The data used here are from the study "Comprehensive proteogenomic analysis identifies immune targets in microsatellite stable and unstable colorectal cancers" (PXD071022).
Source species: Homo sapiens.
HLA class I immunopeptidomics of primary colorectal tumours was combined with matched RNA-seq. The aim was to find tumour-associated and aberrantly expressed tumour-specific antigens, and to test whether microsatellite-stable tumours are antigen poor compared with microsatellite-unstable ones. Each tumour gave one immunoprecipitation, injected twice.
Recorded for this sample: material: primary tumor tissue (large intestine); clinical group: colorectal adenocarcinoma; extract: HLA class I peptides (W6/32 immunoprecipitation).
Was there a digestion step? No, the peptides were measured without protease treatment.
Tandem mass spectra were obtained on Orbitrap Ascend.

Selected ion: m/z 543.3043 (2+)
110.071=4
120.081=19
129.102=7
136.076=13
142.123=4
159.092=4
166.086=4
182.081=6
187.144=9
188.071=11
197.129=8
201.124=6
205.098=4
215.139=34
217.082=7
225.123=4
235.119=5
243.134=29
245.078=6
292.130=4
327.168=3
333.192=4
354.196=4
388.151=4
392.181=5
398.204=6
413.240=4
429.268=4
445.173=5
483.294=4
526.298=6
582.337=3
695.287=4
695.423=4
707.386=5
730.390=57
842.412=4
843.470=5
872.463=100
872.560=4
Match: EIIPTQAKW
Assignment confidence: 0.98
Molecular formula: C51H80N12O14; Share of listed intensity explained: 37%; Backbone bonds with an ion: 4 of 8; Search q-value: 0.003; Source protein: Conserved oligomeric Golgi complex subunit 1 (COG1, Q8WTW3); Protein's organism: Homo sapiens
Marked peaks: [(730.390, "y6"), (215.139, "a2"), (243.134, "b2"), (398.204, "internal-PTQA"), (526.298, "internal-PTQAK"), (843.470, "y7"), (205.098, "y1"), (333.192, "y2"), (159.092, "imm(W)"), (225.123, "b2-H2O"), (327.168, "internal-PTQ")]